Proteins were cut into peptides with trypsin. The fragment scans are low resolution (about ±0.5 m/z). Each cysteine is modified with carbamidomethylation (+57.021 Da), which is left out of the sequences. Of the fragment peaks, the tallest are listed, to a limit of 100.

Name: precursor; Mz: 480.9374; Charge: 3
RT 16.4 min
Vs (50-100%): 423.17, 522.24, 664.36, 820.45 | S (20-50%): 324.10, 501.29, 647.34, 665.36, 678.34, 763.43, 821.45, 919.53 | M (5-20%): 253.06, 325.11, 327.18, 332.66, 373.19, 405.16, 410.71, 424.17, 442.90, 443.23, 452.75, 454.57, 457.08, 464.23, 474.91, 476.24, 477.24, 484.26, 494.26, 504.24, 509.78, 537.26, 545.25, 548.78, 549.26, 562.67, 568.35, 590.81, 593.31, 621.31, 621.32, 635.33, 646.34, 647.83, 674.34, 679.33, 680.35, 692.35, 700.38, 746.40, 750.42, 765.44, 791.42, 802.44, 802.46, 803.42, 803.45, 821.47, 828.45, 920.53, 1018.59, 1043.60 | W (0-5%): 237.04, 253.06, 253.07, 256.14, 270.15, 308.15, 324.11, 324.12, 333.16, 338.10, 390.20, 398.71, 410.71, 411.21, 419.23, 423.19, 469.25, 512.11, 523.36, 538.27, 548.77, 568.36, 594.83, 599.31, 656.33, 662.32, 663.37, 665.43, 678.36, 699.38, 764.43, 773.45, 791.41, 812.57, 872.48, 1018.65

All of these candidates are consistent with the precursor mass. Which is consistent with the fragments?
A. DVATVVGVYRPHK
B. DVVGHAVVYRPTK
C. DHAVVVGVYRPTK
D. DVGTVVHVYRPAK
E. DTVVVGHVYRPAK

C

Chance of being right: 0.99
Matched peaks:
mz,ion
820.45,y7
522.24,b5
664.36,y5
423.17,b4
324.10,b3
821.45,y7 M+1
919.53,y8
501.29,y4
665.36,y5 M+1
647.34,y5-NH3
678.34,b7
763.43,y6
1018.59,y9
803.42,y7-NH3
802.44,y7-H2O
920.53,y8 M+1
504.24,b5-H2O
405.16,b4-H2O
327.18,y3-H2O
509.78,y9^2
253.06,b2
621.31,b6
474.91,precursor-H2O^3
646.34,y5-H2O
647.83,b12^2
410.71,y7^2
548.78,b10^2
663.37,y12^2
764.43,y6 M+1
523.36,b5 M+1
594.83,y11^2